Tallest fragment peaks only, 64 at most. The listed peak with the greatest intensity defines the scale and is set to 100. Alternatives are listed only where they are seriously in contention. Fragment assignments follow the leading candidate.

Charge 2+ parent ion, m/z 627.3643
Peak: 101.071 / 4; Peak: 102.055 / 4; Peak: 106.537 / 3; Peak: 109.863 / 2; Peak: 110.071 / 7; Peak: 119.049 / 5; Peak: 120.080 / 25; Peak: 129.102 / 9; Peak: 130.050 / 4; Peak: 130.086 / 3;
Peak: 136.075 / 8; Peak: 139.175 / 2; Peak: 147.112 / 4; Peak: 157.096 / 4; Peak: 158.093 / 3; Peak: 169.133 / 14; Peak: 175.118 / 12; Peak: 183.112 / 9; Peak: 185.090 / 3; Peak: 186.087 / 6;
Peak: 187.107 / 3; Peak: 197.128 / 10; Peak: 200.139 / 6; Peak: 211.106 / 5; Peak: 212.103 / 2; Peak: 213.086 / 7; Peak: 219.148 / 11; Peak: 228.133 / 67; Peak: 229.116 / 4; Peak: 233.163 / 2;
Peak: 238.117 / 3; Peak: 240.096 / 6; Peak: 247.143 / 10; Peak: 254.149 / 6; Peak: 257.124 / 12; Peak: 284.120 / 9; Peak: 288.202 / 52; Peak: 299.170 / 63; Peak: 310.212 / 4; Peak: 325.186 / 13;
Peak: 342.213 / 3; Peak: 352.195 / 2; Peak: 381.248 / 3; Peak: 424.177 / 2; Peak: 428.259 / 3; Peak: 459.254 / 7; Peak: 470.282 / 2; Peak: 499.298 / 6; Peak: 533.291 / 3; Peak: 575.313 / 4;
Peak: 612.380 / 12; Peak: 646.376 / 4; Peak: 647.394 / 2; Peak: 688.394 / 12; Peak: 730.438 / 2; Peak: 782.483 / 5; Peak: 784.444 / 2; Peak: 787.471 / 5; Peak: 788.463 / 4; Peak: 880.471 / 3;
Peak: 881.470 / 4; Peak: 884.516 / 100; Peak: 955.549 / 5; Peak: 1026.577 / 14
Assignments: 175.118 (y1 +R), 288.202 (y2 +L), 575.313 (y5 +ATD), 688.394 (y6 +I), 787.471 (y7 +V), 884.516 (y8 +P), 955.549 (y9 +A), 228.133 (b2 +LN), 299.170 (b3 +A), 158.093 (y1-NH3), 211.106 (b2-NH3), 352.195 (b4-H2O), 200.139 (a2), 169.133 (internal PV-CO), 186.087 (internal NA), 197.128 (internal PV), 229.116 (internal DL), 257.124 (internal NAA), 310.212 (internal PVI), 381.248 (internal APVI)
Likeliest peptide: LNAAPVIATDLR 99%
Modifications: none
Theoretical neutral mass: 1252.7139 Da
Precursor error: +0.1 ppm
Bonds covered: 8 of 11
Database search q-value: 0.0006
Stretches of unproven order: L1-N2, A8-D10

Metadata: Enzyme: trypsin. Spectrometer: Q Exactive. The software merged each recognised isotope cluster into one peak at charge 1.